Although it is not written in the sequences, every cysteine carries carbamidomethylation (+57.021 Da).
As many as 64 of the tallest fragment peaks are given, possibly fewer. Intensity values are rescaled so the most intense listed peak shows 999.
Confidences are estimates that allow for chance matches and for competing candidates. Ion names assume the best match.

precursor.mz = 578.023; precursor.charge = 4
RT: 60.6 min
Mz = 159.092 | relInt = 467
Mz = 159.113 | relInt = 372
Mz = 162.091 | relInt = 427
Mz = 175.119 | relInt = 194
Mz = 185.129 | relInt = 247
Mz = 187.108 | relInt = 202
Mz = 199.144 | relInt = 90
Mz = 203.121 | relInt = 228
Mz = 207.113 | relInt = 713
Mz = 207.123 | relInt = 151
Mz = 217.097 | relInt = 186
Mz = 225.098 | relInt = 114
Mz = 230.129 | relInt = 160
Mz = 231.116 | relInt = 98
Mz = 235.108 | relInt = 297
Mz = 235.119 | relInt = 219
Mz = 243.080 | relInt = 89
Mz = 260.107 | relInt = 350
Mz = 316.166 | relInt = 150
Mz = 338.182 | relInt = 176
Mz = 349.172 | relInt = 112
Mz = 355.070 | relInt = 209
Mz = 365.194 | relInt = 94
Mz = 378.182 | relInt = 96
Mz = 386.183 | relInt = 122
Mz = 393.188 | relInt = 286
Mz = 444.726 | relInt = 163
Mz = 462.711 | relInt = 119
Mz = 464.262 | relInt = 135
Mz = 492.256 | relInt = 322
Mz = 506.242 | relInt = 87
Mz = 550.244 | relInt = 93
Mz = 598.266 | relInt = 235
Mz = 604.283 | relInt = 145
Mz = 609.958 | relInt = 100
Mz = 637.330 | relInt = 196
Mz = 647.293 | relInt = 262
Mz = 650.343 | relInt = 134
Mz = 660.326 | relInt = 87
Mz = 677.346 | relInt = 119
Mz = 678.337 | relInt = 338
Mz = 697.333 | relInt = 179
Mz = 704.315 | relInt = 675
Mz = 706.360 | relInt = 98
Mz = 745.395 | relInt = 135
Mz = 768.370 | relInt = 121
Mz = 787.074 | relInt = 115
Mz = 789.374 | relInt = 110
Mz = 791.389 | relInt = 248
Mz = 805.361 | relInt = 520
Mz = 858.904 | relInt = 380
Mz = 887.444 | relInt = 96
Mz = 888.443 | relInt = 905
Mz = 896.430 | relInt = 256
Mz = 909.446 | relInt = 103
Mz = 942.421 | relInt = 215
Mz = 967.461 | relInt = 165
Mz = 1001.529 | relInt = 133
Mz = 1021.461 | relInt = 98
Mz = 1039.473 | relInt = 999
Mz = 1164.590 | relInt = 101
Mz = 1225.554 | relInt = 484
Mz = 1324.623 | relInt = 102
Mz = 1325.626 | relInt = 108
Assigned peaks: 175.119 = y1+; 225.098 = y3++; 550.244 = y4+; 647.293 = y5+; 704.315 = y6+; 805.361 = y7+; 942.421 = y8+; 1039.473 = y9+; 1225.554 = y10+; 1324.623 = y11+; 858.904 = y15++; 235.108 = b2+; 462.711 = y8-H2O++; 1021.461 = y9-H2O+; 217.097 = b2-H2O+; 316.166 = b3-H2O+; 207.113 = a2+; 159.113 = internal-SV-CO; 187.108 = internal-SV; 203.121 = internal-VM-CO; 207.123 = internal-PH-CO; 231.116 = internal-VM; 235.119 = internal-PH; 260.107 = internal-MQ; 393.188 = internal-PGTH; 492.256 = internal-PGTHV; 678.337 = internal-PGTHVW; 159.092 = imm. W; 1325.626 = y11+ M+1
Assignment: FSVMQPGTHVWPHTGPTNCR, probability 99%
Elemental formula: C101H149N31O28S2; Matched intensity: 59%; Backbone bonds with an ion: 12 of 19; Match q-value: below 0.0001; Protein's organism: Dicentrarchus labrax; Neutral mass: 2308.063 Da; Stretches of unproven order: F1-S2, V3-Q5, P6-H9, N18-C19
Looks chimeric with: SHLMEVQLNGGTISDK (3+, m/z 576.96): 338.182 = b3+; 349.172 = y3+; 598.266 = b5+; 677.346 = y7+; 697.333 = b6+; 791.389 = y8+

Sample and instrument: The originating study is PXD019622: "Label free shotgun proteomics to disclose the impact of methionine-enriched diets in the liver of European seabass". Origin (species): Dicentrarchus labrax. Conditions of this sample: material: liver; time: 85 days of feeding. Digested with trypsin. The measurements were made on Q Exactive.